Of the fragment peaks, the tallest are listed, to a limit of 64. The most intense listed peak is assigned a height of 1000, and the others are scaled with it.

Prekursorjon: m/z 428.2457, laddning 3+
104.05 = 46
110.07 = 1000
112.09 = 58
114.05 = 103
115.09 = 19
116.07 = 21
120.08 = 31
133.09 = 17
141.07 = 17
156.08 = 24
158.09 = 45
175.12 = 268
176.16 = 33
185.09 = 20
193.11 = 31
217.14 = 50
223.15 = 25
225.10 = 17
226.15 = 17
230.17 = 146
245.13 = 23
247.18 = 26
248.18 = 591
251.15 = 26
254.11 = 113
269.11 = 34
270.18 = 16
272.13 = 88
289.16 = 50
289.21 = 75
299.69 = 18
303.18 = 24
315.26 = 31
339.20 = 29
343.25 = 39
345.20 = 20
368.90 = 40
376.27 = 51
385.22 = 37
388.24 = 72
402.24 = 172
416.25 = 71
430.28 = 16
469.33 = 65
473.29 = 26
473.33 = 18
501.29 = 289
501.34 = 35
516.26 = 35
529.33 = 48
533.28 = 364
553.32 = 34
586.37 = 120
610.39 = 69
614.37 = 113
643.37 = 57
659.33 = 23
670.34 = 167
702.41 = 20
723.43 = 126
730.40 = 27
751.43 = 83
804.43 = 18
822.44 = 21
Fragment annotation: 175.12: y1, 303.18: y2, 553.32: y4, 416.25: b1, 529.33: b2, 643.37: b3, 730.40: b4, 158.09: y1-NH3, 501.34: a2, 702.41: a4, 110.07: imm H, 112.09: imm R-NH3, 230.17: cleaved tag
Sequences that fit:
* [TMT6plex]-WINSHLQR	very high
PTMs: a TMT 6/10/11-plex tag on the N-terminus; Formula: C55[13C]4H92N17[15N]O14; Error: +0.6 ppm; Bond coverage: 6 of 7; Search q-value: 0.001; Protein: Spectrin beta chain (NEMVEDRAFT_v1g165235, A7S1C0); Residues: 33-40; Measured neutral mass: 1281.715 Da

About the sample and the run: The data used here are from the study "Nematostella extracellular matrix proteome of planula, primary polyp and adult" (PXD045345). The biological source of the sample is Nematostella vectensis. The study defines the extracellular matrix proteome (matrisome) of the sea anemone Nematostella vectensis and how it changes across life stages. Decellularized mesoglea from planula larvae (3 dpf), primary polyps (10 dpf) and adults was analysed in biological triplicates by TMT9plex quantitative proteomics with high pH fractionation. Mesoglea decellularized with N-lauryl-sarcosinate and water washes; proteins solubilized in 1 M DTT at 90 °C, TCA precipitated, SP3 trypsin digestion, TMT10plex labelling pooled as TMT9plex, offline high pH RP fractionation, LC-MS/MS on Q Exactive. Conditions of this sample: material: decellularized mesoglea (extracellular matrix). Protease for the digest: trypsin. Measured on Q Exactive.